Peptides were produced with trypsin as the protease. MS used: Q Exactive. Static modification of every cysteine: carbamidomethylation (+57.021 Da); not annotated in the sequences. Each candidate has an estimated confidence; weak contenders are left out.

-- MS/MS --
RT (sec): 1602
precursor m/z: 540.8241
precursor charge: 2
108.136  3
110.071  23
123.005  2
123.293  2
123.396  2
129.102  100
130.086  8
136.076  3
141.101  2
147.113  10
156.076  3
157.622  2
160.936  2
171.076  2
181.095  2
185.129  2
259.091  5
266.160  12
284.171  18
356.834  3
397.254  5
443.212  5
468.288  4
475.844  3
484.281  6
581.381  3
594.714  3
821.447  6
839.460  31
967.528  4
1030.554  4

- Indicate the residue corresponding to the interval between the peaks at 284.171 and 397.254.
  Gap: 113.083 | Match: leucine or isoleucine (L/I) | Residue mass: 113.084

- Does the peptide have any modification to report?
  No, nothing to report.

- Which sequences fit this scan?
  #1 IKEELALHK 99%

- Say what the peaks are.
  147.113 -> y1, 284.171 -> y2, 397.254 -> y3, 468.288 -> y4, 581.381 -> y5, 839.460 -> y7, 484.281 -> y8^2, 129.102 -> y1-H2O, 130.086 -> y1-NH3, 266.160 -> y2-H2O, 821.447 -> y7-H2O, 185.129 -> int(LA), 259.091 -> int(EE), 443.212 -> int(EELA), 110.071 -> imm(H)

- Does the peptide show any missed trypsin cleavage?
  The enzyme failed to cut after K2, giving a count of 1.